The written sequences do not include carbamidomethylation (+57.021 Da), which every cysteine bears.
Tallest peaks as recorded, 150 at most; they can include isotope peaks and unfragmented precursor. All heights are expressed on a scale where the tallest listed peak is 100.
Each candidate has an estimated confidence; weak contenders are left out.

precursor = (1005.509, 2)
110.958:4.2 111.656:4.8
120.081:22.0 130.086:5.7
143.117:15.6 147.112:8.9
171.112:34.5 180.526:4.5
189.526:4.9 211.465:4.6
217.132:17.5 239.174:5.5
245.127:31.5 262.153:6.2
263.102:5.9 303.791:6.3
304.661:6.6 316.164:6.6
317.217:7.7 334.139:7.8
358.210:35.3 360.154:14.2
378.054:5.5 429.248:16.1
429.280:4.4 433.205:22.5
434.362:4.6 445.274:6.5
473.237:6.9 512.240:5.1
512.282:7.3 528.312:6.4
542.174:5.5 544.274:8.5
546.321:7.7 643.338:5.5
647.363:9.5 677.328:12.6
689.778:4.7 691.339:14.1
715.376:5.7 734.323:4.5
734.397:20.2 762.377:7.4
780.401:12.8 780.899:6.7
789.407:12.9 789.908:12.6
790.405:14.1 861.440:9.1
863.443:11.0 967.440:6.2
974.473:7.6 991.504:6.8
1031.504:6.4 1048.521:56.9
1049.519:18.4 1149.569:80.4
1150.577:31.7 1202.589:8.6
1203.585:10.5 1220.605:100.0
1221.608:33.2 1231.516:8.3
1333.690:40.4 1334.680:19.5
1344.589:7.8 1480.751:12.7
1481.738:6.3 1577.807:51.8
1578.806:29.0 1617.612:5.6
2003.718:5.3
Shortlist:
  VAFDPFLATGQESTTQGLK (confidence 99%)
Share of listed intensity explained: 82%
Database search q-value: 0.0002
Measured neutral mass: 2009.003 Da
Marked peaks: 120.08: F immonium, 130.09: y1-NH3, 143.12: a2, 147.11: y1, 171.11: b2, 217.13: internal PF-CO, 245.13: internal PF, 263.10: internal FD, 317.22: y3, 334.14: internal AFD, 358.21: internal PFL, 360.15: internal FDP, 429.25: internal PFLA, 433.21: b4, 445.27: y4, 473.24: internal DPFL, 528.31: y5-H2O, 546.32: y5, 647.36: y6, 677.33: b6, 734.40: y7, 780.40: y15-H2O²⁺, 780.90: y15-H2O²⁺ 13C, 789.41: y15²⁺, 789.91: y15²⁺ 13C, 790.41: b7, 861.44: b8, 863.44: y8, 974.47: y9-NH3, 991.50: y9, 1031.50: y10-NH3, 1048.52: y10, 1049.52: y10 13C, 1149.57: y11, 1150.58: y11 13C, 1202.59: y12-H2O, 1203.59: y12-NH3, 1220.61: y12, 1221.61: y12 13C, 1333.69: y13, 1480.75: y14, 1577.81: y15, 1578.81: y15 13C

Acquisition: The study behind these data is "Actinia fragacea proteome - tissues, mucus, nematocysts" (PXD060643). Source organism: Actinia fragacea. Recorded for this sample: extract: SDT buffer protein extract, trypsin digest. Digestion protease: trypsin. Mass spectrometer used: Q Exactive HF.